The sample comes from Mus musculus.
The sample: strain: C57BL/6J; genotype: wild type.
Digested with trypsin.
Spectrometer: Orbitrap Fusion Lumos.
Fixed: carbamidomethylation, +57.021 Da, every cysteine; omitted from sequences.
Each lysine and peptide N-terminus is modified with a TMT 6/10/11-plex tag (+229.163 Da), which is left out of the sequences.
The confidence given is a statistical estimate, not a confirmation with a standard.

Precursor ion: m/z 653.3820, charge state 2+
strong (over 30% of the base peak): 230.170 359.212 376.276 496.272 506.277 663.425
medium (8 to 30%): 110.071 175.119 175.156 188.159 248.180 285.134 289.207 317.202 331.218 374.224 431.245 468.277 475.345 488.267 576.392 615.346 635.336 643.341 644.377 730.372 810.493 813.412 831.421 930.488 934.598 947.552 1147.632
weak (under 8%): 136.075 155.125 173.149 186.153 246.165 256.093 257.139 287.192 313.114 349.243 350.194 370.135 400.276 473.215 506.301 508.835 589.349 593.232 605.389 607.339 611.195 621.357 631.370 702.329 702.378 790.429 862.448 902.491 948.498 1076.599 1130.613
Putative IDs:
* EHFSTVK (confidence 99%)
Mods: only the fixed ones | Formula: C54[13C]8H98N12[15N]2O16 | Theoretical neutral mass: 1304.7494 Da | Bond coverage: 6 of 6 | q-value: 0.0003 | Source protein: Translin (Tsn, Q62348) | Position in protein: 63-69
Labelled peaks:
110.07  H immonium
230.17  cleaved tag
257.14  internal-HF-CO
285.13  internal-HF
331.22  a(1)
359.21  b(1)
376.28  y(1)
468.28  a(2)
473.22  internal-HFST
475.35  y(2)
496.27  b(2)
576.39  y(3)
615.35  a(3)
643.34  b(3)
644.38  prec-H2O^2
663.43  y(4)
702.38  a(4)
730.37  b(4)
810.49  y(5)
813.41  b(5)-H2O
831.42  b(5)
902.49  a(6)
930.49  b(6)
947.55  y(6)